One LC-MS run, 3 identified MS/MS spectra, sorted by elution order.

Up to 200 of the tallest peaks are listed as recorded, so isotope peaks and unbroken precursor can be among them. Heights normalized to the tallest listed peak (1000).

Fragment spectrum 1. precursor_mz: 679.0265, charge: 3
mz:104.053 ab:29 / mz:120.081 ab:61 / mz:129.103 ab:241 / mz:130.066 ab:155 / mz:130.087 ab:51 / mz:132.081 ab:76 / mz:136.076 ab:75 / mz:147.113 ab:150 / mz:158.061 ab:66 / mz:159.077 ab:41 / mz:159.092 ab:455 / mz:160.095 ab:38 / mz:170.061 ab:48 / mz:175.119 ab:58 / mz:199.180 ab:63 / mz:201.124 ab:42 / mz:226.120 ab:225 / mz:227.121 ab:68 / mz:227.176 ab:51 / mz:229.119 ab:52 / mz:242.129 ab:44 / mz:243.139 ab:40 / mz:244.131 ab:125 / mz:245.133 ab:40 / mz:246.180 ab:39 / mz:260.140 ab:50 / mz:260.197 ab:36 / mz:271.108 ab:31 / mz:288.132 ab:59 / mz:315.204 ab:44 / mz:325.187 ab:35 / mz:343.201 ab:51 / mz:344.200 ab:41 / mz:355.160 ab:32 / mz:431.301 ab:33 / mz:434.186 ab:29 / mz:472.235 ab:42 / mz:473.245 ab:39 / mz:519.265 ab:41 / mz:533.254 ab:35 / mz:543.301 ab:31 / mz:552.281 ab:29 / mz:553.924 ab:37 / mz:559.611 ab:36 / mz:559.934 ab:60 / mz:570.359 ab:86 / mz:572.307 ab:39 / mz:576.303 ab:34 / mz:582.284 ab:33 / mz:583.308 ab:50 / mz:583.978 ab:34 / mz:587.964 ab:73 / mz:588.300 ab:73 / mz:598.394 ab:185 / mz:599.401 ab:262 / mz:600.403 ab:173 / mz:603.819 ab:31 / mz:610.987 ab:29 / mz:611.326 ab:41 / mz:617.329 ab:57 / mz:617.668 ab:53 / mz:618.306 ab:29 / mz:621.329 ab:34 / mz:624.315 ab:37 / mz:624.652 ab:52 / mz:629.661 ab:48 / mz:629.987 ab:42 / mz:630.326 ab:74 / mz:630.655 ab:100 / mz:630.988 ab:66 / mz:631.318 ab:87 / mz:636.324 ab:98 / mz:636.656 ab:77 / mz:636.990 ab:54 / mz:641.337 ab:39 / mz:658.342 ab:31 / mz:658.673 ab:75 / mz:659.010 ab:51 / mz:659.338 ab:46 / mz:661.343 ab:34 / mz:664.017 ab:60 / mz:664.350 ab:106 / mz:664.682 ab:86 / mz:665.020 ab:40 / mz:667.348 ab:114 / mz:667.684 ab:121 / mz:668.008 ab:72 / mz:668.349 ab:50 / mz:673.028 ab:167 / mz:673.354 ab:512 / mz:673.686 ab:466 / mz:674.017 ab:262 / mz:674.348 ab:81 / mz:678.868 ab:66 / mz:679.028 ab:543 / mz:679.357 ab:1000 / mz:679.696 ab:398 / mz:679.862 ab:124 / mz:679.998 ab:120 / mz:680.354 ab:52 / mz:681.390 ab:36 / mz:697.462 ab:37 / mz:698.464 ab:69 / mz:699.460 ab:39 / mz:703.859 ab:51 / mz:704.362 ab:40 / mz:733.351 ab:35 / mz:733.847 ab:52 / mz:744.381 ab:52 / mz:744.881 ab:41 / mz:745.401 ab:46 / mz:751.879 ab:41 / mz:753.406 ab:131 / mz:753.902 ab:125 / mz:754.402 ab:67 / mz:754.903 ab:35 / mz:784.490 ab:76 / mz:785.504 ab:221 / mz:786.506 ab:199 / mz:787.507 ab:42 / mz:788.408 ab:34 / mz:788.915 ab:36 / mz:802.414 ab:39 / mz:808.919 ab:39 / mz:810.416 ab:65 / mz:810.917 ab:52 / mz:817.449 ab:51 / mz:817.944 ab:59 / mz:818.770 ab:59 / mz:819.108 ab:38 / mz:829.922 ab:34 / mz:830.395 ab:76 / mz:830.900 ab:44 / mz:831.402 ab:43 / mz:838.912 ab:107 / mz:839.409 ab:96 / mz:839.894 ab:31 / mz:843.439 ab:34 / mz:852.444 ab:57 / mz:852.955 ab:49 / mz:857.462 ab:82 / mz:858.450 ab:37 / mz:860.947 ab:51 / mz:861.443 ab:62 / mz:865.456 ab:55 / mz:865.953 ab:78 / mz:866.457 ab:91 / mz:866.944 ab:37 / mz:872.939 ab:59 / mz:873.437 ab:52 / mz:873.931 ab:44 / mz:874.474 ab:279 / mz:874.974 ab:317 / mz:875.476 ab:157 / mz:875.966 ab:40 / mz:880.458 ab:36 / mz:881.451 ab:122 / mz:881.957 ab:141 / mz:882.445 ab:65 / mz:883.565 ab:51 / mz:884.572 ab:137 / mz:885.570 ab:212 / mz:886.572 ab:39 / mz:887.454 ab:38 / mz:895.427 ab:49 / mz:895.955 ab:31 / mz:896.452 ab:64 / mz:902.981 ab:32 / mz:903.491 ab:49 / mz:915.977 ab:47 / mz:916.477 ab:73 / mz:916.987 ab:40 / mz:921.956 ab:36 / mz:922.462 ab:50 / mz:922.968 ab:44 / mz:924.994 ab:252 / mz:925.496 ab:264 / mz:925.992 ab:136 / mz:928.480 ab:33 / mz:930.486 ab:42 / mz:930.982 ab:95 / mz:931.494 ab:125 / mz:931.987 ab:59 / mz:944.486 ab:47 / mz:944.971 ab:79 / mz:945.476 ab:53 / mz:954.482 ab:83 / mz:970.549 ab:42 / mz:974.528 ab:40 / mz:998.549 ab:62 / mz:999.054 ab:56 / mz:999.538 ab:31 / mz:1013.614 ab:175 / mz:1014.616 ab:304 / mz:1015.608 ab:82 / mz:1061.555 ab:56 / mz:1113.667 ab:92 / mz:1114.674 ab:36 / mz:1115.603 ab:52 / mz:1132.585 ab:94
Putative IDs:
1) WTNKVAEVVLGTEPNIVK with a calcium ion in place of two protons (+37.947 Da); the site is not settled | highly likely
Peaks accounted for:
  147.113 y1
  246.180 y2
  570.359 y5
  857.462 y8
  970.549 y9
  703.859 y13(2+)
  753.406 y14(2+)
  817.449 y15(2+)
  874.474 y16(2+)
  583.308 y16(3+)
  924.994 y17(2+)
  288.132 b2
  434.186 b7(2+)
  533.254 b9(2+)
  618.306 b11(2+)
  733.351 b13(2+)
  838.912 b15(2+)
  895.427 b16(2+)
  944.971 b17(2+)
  129.103 y1-H2O
  130.087 y1-NH3
  681.390 y6-H2O
  744.381 y14-H2O(2+)
  808.919 y15-NH3(2+)
  865.456 y16-H2O(2+)
  865.953 y16-NH3(2+)
  915.977 y17-H2O(2+)
  916.477 y17-NH3(2+)
  611.326 b5-H2O
  830.395 b15-NH3(2+)
  260.140 a2
  673.028 precursor-H2O(3+)
  673.354 precursor-NH3(3+)
  325.187 internal-PNI
  159.092 imm. W
  160.095 imm. W 13C
  673.686 precursor-NH3(3+) 13C
  674.017 precursor-NH3(3+) 13C2
  674.348 precursor-NH3(3+) 13C3
  704.362 y13(2+) 13C
  733.847 b13(2+) 13C
  744.881 y14-H2O(2+) 13C
  753.902 y14(2+) 13C
  754.402 y14(2+) 13C2
  754.903 y14(2+) 13C3
  817.944 y15(2+) 13C
  830.900 b15-NH3(2+) 13C
  831.402 b15-NH3(2+) 13C2
  839.409 b15(2+) 13C
  866.457 y16-NH3(2+) 13C
  874.974 y16(2+) 13C
  875.476 y16(2+) 13C2
  916.987 y17-NH3(2+) 13C
  925.496 y17(2+) 13C
  925.992 y17(2+) 13C2
  945.476 b17(2+) 13C

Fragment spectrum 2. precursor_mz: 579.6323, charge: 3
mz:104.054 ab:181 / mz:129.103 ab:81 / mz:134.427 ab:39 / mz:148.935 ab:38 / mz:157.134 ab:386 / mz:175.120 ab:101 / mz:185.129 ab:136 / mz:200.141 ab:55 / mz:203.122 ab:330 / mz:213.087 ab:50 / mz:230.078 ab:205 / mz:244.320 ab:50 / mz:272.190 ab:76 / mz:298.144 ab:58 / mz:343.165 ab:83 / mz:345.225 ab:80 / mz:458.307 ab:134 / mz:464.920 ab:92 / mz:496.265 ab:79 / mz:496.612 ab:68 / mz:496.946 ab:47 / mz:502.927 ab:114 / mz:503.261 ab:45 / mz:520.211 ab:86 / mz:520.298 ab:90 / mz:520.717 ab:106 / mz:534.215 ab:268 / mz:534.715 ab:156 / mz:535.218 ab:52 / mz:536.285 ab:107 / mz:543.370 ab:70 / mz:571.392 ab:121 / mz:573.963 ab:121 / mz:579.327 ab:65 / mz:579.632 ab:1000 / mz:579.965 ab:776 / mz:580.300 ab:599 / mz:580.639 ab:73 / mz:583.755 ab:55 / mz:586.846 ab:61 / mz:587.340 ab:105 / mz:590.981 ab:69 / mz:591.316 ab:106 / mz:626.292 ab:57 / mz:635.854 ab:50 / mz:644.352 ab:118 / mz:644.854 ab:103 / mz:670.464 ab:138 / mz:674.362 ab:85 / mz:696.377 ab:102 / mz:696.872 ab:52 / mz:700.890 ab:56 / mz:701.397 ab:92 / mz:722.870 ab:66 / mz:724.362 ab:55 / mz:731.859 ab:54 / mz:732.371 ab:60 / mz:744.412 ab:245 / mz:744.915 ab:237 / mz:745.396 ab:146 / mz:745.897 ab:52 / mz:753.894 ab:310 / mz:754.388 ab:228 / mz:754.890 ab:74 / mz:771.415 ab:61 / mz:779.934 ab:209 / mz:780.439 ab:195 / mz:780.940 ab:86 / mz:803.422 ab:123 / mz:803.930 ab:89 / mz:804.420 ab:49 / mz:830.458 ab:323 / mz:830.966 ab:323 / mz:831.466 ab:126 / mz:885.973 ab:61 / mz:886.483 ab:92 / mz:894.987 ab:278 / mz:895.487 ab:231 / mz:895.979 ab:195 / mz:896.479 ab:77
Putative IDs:
1) MVDWTIPGEVLILGR, carrying a calcium ion in place of two protons (+37.947 Da) at an undetermined site | highly likely
Peaks accounted for:
  175.120 y1
  345.225 y3
  458.307 y4
  571.392 y5
  670.464 y6
  496.265 y9(2+)
  696.377 y12(2+)
  753.894 y13(2+)
  502.927 y13(3+)
  803.422 y14(2+)
  203.122 a2
  573.963 precursor-NH3(3+)
  579.632 precursor(3+)
  104.054 imm. M
  503.261 y13(3+) 13C
  579.965 precursor(3+) 13C
  580.300 precursor(3+) 13C2
  580.639 precursor(3+) 13C3
  803.930 y14(2+) 13C

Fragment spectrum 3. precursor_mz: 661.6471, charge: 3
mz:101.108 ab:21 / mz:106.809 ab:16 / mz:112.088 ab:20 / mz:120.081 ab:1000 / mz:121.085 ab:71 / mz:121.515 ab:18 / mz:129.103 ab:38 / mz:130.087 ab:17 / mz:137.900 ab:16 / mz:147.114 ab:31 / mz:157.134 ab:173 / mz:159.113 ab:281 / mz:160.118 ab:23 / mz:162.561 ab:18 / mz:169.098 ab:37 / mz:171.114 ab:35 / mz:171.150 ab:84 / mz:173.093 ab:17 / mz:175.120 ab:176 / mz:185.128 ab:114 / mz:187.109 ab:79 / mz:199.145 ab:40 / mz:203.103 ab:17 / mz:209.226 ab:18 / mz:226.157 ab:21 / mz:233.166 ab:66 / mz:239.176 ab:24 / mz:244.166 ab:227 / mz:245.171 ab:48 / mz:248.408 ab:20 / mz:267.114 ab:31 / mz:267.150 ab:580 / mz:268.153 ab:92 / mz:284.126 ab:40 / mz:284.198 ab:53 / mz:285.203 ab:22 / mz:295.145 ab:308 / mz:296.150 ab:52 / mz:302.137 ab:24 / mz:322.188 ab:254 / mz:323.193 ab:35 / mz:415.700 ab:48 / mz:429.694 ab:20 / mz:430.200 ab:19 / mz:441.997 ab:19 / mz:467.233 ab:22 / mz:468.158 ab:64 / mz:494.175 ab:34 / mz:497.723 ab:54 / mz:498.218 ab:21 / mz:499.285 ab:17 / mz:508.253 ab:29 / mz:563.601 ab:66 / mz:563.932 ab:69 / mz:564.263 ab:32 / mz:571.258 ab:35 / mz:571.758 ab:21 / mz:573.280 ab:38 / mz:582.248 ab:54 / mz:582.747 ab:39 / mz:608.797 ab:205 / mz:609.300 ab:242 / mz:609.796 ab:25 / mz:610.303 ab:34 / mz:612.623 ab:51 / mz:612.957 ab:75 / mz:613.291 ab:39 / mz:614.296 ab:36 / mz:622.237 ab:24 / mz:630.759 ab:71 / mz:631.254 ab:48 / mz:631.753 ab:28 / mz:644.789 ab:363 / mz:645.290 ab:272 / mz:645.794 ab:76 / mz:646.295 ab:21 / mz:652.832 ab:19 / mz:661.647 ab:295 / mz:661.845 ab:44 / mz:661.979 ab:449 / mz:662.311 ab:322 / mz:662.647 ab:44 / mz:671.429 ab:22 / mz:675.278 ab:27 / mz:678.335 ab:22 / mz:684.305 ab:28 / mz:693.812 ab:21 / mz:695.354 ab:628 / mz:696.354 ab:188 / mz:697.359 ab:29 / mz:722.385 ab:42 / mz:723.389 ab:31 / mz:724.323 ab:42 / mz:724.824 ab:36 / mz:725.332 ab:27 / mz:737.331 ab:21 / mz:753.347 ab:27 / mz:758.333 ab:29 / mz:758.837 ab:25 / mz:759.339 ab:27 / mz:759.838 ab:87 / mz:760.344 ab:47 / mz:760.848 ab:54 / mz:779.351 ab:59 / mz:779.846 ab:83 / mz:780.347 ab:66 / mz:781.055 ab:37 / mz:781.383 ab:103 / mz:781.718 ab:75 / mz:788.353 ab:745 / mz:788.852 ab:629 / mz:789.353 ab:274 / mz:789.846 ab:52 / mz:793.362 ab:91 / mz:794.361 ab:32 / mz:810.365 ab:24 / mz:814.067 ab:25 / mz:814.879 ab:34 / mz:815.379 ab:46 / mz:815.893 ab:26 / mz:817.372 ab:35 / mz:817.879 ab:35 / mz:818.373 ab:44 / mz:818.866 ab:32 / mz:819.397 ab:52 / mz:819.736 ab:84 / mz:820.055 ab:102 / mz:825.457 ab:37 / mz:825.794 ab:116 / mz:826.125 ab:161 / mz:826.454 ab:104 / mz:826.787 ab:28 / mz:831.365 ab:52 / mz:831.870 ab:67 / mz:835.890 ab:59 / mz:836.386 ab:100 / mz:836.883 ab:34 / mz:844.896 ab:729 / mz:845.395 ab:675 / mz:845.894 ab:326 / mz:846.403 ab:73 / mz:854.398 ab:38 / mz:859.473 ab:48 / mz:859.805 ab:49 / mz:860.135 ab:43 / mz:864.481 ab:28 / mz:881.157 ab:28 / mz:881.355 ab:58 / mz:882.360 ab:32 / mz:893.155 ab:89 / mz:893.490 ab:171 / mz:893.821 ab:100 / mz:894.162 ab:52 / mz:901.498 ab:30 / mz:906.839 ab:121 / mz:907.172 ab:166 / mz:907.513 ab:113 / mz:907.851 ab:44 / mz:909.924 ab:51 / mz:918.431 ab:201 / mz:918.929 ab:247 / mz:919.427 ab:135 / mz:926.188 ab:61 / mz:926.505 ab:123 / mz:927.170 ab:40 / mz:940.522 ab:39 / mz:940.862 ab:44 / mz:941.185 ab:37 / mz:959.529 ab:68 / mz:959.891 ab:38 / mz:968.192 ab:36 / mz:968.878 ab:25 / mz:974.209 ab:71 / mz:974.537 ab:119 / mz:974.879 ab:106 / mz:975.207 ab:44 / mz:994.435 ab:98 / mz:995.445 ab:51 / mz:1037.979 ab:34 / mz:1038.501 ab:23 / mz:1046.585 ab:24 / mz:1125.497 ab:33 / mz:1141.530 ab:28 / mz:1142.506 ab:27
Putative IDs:
1) FFIGAVANPFADPFEFR with a potassium ion in place of a proton (+37.956 Da) (unlocalised) | highly likely
Peaks accounted for:
  175.120 y1
  322.188 y2
  695.354 y5
  582.248 y9(2+)
  724.323 y12(2+)
  759.838 y13(2+)
  788.353 y14(2+)
  844.896 y15(2+)
  563.601 y15(3+)
  918.431 y16(2+)
  612.623 y16(3+)
  295.145 b2
  678.335 y5-NH3
  630.759 y10-NH3(2+)
  779.351 y14-H2O(2+)
  779.846 y14-NH3(2+)
  835.890 y15-H2O(2+)
  836.386 y15-NH3(2+)
  909.924 y16-NH3(2+)
  267.150 a2
  661.647 precursor(3+)
  171.114 internal-IG
  112.088 imm. R-NH3
  120.081 imm. F
  121.085 imm. F 13C
  268.153 a2 13C
  296.150 b2 13C
  323.193 y2 13C
  563.932 y15(3+) 13C
  564.263 y15(3+) 13C2
  582.747 y9(2+) 13C
  612.957 y16(3+) 13C
  613.291 y16(3+) 13C2
  661.979 precursor(3+) 13C
  662.311 precursor(3+) 13C2
  662.647 precursor(3+) 13C3
  696.354 y5 13C
  697.359 y5 13C2
  724.824 y12(2+) 13C
  725.332 y12(2+) 13C2
  760.344 y13(2+) 13C
  760.848 y13(2+) 13C2
  780.347 y14-NH3(2+) 13C
  788.852 y14(2+) 13C
  789.353 y14(2+) 13C2
  836.883 y15-NH3(2+) 13C
  845.395 y15(2+) 13C
  845.894 y15(2+) 13C2
  846.403 y15(2+) 13C3
  918.929 y16(2+) 13C
  919.427 y16(2+) 13C2

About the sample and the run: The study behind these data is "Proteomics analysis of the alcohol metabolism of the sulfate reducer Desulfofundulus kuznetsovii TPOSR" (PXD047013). Origin (species): Desulfofundulus sp. TPOSR. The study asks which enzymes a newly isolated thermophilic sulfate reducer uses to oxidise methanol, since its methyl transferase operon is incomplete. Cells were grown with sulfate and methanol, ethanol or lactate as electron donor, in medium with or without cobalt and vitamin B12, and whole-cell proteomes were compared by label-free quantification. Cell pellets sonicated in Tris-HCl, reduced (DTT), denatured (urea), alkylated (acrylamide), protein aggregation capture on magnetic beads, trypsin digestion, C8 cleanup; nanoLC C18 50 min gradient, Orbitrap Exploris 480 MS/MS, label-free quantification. Sample details: strain: TPOSR (DSM 110707); genome: GCF_011393055.1; material: cells; treatment: lactate (20 mM) as electron donor; time: mid-exponential phase. Proteolysis: trypsin. Fragmentation by HCD; spectra measured on Orbitrap Exploris 480.